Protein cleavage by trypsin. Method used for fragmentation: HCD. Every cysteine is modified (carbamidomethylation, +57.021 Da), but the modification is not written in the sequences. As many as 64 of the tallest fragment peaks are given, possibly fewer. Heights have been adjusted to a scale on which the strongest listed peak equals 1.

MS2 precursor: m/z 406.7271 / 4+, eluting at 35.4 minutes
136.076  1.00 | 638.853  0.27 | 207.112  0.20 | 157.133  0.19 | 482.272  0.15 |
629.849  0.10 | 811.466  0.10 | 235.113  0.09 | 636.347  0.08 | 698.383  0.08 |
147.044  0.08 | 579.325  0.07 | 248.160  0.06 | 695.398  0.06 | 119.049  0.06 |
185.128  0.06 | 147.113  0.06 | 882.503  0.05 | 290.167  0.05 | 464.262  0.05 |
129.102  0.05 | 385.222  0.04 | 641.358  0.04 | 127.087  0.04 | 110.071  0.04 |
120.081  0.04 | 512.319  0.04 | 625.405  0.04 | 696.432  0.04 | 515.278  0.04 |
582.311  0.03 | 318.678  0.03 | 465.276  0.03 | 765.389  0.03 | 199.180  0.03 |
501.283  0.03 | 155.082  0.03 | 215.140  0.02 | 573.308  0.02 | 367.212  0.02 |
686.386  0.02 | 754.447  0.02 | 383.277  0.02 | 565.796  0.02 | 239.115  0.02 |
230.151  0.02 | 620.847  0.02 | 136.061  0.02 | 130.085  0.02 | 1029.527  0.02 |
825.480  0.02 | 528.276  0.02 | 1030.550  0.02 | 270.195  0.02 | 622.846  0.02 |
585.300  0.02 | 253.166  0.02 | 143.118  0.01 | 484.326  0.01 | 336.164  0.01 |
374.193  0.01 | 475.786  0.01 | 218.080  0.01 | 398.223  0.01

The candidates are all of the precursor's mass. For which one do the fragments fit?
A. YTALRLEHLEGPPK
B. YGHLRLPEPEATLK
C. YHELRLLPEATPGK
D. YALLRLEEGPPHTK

D. How many b and y ions does each candidate match? 1 for A, 2 for B, 1 for C and 12 for D.

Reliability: very high
Annotated peaks: {"136.08": "immonium Y", "638.85": "y(11)^2", "207.11": "a(2)", "157.13": "int. AL-28", "482.27": "y(4)", "629.85": "y(11)-18^2", "636.35": "y(6)", "579.33": "y(5)", "248.16": "y(2)", "695.40": "y(12)^2", "185.13": "int. AL", "147.11": "y(1)", "290.17": "y(5)^2", "464.26": "y(4)-18", "129.10": "y(1)-18", "385.22": "y(3)", "127.09": "int. GP-28", "110.07": "immonium H", "512.32": "int. LRLE", "582.31": "y(10)^2", "318.68": "y(6)^2", "765.39": "y(7)", "155.08": "int. GP", "573.31": "y(10)-18^2", "367.21": "y(3)-18", "686.39": "y(12)-18^2", "383.28": "int. LLR", "239.12": "int. HT", "230.15": "y(2)-18", "130.09": "y(1)-17", "528.28": "int. RLEE", "374.19": "y(7)-18^2"}